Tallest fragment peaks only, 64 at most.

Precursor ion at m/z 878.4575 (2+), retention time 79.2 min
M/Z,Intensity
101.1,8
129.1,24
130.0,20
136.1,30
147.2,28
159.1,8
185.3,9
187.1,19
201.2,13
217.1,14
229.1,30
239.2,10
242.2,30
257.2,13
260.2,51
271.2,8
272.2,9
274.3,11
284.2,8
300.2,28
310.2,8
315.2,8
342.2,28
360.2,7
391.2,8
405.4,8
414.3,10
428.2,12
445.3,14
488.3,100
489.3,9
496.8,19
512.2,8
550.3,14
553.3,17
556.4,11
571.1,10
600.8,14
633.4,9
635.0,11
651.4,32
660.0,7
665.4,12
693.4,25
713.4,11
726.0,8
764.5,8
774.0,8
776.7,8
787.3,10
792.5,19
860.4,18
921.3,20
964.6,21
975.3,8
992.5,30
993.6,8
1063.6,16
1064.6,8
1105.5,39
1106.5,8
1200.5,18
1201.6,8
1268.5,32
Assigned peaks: {"488.3": "y4", "260.2": "y2", "1105.5": "b10", "1268.5": "b11", "651.4": "y5", "136.1": "immonium Y", "992.5": "b9", "242.2": "y2-H2O", "147.2": "y1", "300.2": "b3", "693.4": "b6", "129.1": "y1-H2O", "964.6": "y8", "921.3": "b8", "187.1": "b2", "792.5": "b7", "496.8": "b9(2+)", "1200.5": "y10", "553.3": "b10(2+)", "1063.6": "y9", "600.8": "y10(2+)", "665.4": "a6", "428.2": "b4", "556.4": "b5", "635.0": "b11(2+)", "272.2": "a3", "633.4": "y5-H2O", "489.3": "y4 M+1", "1064.6": "y9 M+1", "391.2": "y3", "1201.6": "y10 M+1", "1106.5": "b10 M+1", "993.6": "b9 M+1", "764.5": "y6", "159.1": "a2"}
Putative peptide: DALQQHVEALYPMLK (very strong)
PTMs: none | Formula: C79H126N20O23S | Precursor mass error: -1.2 ppm | Explained intensity: 69% | Bonds covered: 13 of 14 | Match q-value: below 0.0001 | Measured neutral mass: 1754.900 Da | Residues the ladder does not order: D1-A2

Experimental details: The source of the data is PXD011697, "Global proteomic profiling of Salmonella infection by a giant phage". Sample organism: Salmonella phage SPN3US. Recorded for this sample: material: cells; medium: M9CA medium with glucose. Digestion protease: trypsin. The spectra were recorded on Orbitrap Fusion Lumos. Fragment m/z values are accurate only to about 0.5.